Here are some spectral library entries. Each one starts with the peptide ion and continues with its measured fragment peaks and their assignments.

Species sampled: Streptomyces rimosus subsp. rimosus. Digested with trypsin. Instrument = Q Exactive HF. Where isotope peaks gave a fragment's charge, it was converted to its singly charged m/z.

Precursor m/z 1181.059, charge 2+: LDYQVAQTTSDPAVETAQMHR
175.120 5 y1
181.097 3
191.091 5
200.102 1 internal-AQ
200.141 1
229.118 2 b2
275.103 1
279.098 2 internal-DY
292.130 16 internal-YQ
299.172 2 internal-QVA
300.153 2
312.179 5 y2
391.200 5 internal-YQV
392.182 5 b3
407.158 5 internal-DYQ
409.209 6
443.219 4 y3
502.231 2 b4-H2O
506.224 6 internal-DYQV
510.263 1
520.242 14 b4
571.279 3 y4
574.288 2
577.263 3
591.309 4
602.284 2 b5-NH3
619.311 13 b5
642.318 3 y5
645.323 1
662.354 1 a6
690.346 6 b6
743.363 8 y6
818.410 3 b7
831.453 1
831.939 2
832.452 5
872.406 13 y7
971.476 5 y8
1042.509 1 y9
1122.530 3 y10-NH3
1123.547 1
1139.566 100 y10
1163.584 1
1172.557 2 precursor-NH3++
1178.112 2
1178.594 2
1186.589 6
1254.586 6 y11
1341.626 18 y12
1442.675 13 y13
1525.727 1
1543.716 31 y14
1653.772 2 y15-H2O
1654.740 8 y15-NH3
1656.756 1
1671.781 19 y15
1724.824 1
1725.803 3 y16-NH3
1742.818 35 y16
1841.865 3
1842.891 4
Conf.: very strong

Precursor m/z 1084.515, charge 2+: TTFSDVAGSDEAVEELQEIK
175.118 6
185.092 3 b2-H2O
191.095 2
203.103 5 b2
249.122 2 internal-TF
260.195 3 y2
300.155 2 internal-EAV
302.133 3 internal-SDV
332.123 3 internal-FSD-H2O
332.159 7 b3-H2O
350.135 9 internal-FSD
360.198 6
421.206 3
437.204 2 b4
449.200 2 internal-FSDV
451.181 2 internal-TFSD
468.208 2
516.214 3
517.302 6 y4
534.219 7 b5-H2O
552.230 10 b5
604.344 3
615.277 7
623.293 3
630.273 3
630.378 6 y5
633.284 3 b6-H2O
651.298 3 b6
704.341 4
719.876 3
720.390 5
759.430 6 y6
862.387 3
887.451 2
888.476 13 y7
954.499 3
987.543 5 y8
1050.510 3
1058.573 7 y9
1137.550 3
1181.543 2
1187.622 4 y10
1192.645 4
1193.613 2
1302.640 10 y11
1333.590 2
1386.775 4
1389.679 9 y12
1428.671 2 y13-H2O
1440.754 4
1446.698 39 y13
1448.710 6
1499.706 3 y14-H2O
1517.734 40 y14
1519.755 6
1554.785 4
1616.826 3 y15
1617.773 3
1731.794 5 y16
1808.866 4
1818.826 3 y17
1865.951 7
2150.052 11
2168.087 100
Conf.: very strong

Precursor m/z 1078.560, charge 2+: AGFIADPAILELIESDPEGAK
169.098 10
215.140 30
227.103 8
231.114 7
233.165 8
243.134 20
258.109 19 internal-EGA
275.172 8 y3
276.135 59 b3
282.182 12 internal-PAI
284.125 14 internal-ADP
296.161 25
300.155 10 internal-IAD
314.171 14
319.178 8
342.131 27 internal-DPE
347.172 12
355.162 10 internal-ADPA
356.217 6 internal-ILE
361.224 21 a4
389.220 19 b4
420.222 7
432.262 8 a5
441.198 12
457.158 7
460.257 9 b5
462.199 10
501.268 82 y5
524.311 10 internal-PAILE
575.284 12 b6
583.284 34
616.296 10 y6
637.394 15 internal-PAILEL
698.308 18
703.323 26 y7
743.374 12 b8
769.348 27
832.369 26 y8
856.459 11 b9
882.433 17
945.454 24 y9
953.470 39
1058.541 22 y10
1068.498 30
1081.580 13
1187.583 27 y11
1215.568 59
1218.628 12
1297.607 25
1300.667 43 y12
1314.636 24
1388.742 13
1413.749 14 y13
1429.663 22
1459.781 15
1484.788 7 y14
1559.719 9
1581.841 88 y15
1656.762 100
1658.755 8
1696.868 25 y16
1767.908 21 y17
1771.789 19
1842.836 7
Conf.: very strong

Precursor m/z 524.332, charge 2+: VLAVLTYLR
74.060 8 imm. T
84.045 6
84.081 4
86.097 100 imm. L/I
87.056 4
88.040 4
101.071 7
102.055 4
104.053 4
106.047 4
110.072 32
112.087 3 imm. R-NH3
115.087 4
120.081 18
129.102 6
136.076 24 imm. Y
140.143 3
143.117 8 internal-AV-CO
147.113 5
157.133 6 internal-LA-CO
158.092 4 y1-NH3
159.076 4
159.091 5
169.097 4
169.133 4
171.112 7 internal-AV
173.128 3
175.120 30 y1
183.112 5
183.149 9
185.129 5 internal-LA
185.165 28 a2
191.092 12
197.128 7
199.180 8
200.138 7
201.123 7
207.112 5
211.143 6
213.161 21 b2
215.137 4
227.175 5
229.117 3
235.118 4
237.194 4
242.150 4
265.191 4
283.141 16
284.198 11 b3
383.195 3
409.220 14
425.166 8
459.266 3
460.266 4
506.237 5
507.222 7
552.317 5 y4
558.330 8
665.400 16 y5
764.460 7
787.444 3
821.440 3
835.504 42 y7
908.454 4
Conf.: very strong